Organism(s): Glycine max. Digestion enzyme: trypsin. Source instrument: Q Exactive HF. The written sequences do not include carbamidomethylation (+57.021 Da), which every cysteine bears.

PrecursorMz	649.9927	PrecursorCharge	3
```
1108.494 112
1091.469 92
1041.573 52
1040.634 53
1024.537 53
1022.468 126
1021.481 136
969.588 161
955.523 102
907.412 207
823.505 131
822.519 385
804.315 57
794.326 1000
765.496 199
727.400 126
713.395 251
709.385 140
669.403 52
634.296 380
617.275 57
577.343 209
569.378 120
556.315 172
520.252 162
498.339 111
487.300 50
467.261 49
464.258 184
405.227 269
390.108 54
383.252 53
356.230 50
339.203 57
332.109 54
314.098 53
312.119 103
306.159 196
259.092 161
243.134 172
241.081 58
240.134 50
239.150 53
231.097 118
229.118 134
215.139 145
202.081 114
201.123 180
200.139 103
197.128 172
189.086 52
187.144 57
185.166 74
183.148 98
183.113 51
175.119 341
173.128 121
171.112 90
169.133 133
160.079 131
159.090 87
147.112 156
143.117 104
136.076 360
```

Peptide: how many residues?
Peptide length = 16 residues.

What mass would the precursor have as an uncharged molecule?
Using (m/z − 1.00728) × 3, the mass is 1946.956 Da.

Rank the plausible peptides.
  QKVELELSNICNDVMR - 99%

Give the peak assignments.
mz,ion
175.12,y1
239.15,b2-H2O
240.13,b2-NH3
306.16,y2
339.20,b3-NH3
356.23,b3
390.11,internal CND
405.23,y3
464.26,b8^2
467.26,b4-H2O
520.25,y4
617.28,y5-NH3
634.30,y5
709.39,b6-H2O
727.40,b6
794.33,y6
907.41,y7
1024.54,b9-NH3
1041.57,b9
1091.47,y9-NH3
1108.49,y9
Likely co-fragmented peptide: EEAFGPVAPLLR, 2+, precursor 649.86. Ions: b2 259.09, y4 498.34, y5 569.38, y7 765.50, y8 822.52, y9 969.59